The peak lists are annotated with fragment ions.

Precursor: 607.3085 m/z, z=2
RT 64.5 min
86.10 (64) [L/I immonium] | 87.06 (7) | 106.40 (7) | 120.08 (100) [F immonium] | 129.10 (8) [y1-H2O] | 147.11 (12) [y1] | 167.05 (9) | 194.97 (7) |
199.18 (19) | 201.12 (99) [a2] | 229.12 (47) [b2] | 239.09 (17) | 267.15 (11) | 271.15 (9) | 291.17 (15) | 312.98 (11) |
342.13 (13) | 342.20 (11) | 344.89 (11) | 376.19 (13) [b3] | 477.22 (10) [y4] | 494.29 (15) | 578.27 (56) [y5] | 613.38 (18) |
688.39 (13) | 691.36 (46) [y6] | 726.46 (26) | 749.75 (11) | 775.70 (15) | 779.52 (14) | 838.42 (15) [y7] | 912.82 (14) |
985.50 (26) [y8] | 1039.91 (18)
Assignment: DIFFITGE[+57.0215]SK (50%)

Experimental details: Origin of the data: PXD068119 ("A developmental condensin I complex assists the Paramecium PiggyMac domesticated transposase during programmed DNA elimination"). The sample analysed here came from Paramecium tetraurelia. The study asks how the Paramecium PiggyMac (Pgm) domesticated transposase and its PgmL partners are targeted during programmed DNA elimination. Proximity labelling proteomes of Pgm and PgmL4a revealed condensin I subunits, and immunoprecipitations of a developmental condensin tested its physical links to the cleavage machinery. Proteolytic enzyme: trypsin. Instrument used: timsTOF Pro 2.